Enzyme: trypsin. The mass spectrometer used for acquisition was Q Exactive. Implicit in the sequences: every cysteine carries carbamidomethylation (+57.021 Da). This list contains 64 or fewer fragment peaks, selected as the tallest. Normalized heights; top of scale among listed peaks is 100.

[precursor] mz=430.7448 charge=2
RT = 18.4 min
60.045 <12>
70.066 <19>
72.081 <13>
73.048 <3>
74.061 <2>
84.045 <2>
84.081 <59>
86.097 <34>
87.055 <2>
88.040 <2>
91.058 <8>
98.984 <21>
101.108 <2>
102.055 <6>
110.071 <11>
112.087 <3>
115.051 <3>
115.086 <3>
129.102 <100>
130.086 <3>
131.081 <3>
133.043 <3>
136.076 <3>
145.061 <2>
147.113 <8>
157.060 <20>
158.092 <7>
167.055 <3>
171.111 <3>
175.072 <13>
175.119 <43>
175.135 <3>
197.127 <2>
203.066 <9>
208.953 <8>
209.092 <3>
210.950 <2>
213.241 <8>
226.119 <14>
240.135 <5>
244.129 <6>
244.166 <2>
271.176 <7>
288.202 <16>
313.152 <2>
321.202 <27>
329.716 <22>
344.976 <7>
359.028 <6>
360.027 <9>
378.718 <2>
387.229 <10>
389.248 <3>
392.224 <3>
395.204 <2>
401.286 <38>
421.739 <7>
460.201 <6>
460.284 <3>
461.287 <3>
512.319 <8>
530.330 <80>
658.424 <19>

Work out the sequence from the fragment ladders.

The neutral mass of the precursor (m/z 430.7448, 2+) is 859.475 Da.

Stepping through the y ions from the C-terminus, beginning from water plus a proton (19.018):
y1 175.119: +156.101 = R
y2 288.202: +113.083 = L/I
y3 401.286: +113.084 = L/I
y4 530.330: +129.044 = E
y5 658.424: +128.094 = K
How far from the last y ion to MH+? 202.06 = a gap that fits A + M, or D + S (order open)

b series (read from the N-terminus; start 1.007, a proton):
b2 203.066: +202.059 = a gap that fits A + M, or D + S (order open)
b4 460.201: +257.135 = a gap that fits A + W, or E + K, or R + T (order open)
What remains between the final b ion and the whole peptide (MH+, less water)? 382.27 = residues not identified by this step

These singly charged ions give only part of the sequence: [202.059 Da]KELLR. Leu and Ile weigh the same, so both are written L.

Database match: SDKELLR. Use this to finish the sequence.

202.059 Da is SD, whose residues add up to 202.059.
The peptide's calculated mass is 859.476 Da.

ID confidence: 0.99
Fragment ions:
- 60.045: a1
- 84.045: imm(E-H2O)
- 84.081: imm(K-NH3)
- 86.097: imm(L/I)
- 88.040: imm(D)
- 101.108: imm(K)
- 102.055: imm(E)
- 112.087: imm(R-NH3)
- 158.092: y1-NH3
- 175.072: a2
- 175.119: y1
- 203.066: b2
- 244.129: internal DK
- 271.176: y2-NH3
- 288.202: y2
- 313.152: b3-H2O
- 321.202: y5-NH3²⁺
- 329.716: y5²⁺
- 378.718: y6-NH3²⁺
- 387.229: y6²⁺
- 401.286: y3
- 421.739: precursor-H2O²⁺
- 460.201: b4
- 512.319: y4-H2O
- 530.330: y4
- 658.424: y5